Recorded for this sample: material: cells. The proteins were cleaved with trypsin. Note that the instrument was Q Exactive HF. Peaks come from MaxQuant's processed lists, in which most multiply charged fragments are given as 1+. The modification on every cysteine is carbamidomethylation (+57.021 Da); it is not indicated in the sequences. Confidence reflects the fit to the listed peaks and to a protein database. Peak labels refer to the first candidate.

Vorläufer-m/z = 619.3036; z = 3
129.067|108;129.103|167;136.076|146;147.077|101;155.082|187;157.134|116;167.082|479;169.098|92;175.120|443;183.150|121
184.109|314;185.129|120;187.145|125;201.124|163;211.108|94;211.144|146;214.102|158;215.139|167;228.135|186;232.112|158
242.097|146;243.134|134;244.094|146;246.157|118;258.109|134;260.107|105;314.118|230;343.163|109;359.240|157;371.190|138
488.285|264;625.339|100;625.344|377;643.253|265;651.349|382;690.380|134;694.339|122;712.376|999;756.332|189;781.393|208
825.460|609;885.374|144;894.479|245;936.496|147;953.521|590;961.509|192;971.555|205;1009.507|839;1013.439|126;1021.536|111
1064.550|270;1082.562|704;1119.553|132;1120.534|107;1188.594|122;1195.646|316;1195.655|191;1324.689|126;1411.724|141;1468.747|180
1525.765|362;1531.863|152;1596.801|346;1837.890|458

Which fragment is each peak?
y1 175.120; y2 246.157; y3 359.240; y4 488.285; y5 625.339; y6 712.376; y7 825.460; y8 953.521; y9 1082.562; y10 1195.646; y11 1324.689; y12 1411.724; y13 1468.747; y14 1525.765; y15 1596.801; b2 260.107; y8-NH3 936.496; y9-H2O 1064.550; b2-H2O 242.097; b3-NH3 314.118; b7-H2O 643.253; b8-H2O 756.332; b9-H2O 885.374; b10-H2O 1013.439; a2 232.112; internal-AG 129.067; internal-LA-CO 157.134; internal-LA 185.129; internal-LS 201.124; internal-EL-CO 215.139; internal-EL 243.134; internal-EQ 258.109

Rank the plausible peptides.
QMAGGSELEQLSHELAR (confidence 99%)

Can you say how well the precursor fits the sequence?
-0.2 ppm, based on a calculated m/z of 619.3037.

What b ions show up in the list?
b2.

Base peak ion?
You are looking at y6 at m/z 712.376, which corresponds to the last 6 residues (SHELAR), charge 1+.

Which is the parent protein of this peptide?
Galactose/methyl galactoside import ATP-binding protein MglA (mglA1, A0ABY3Z0J2), residues 262 to 278.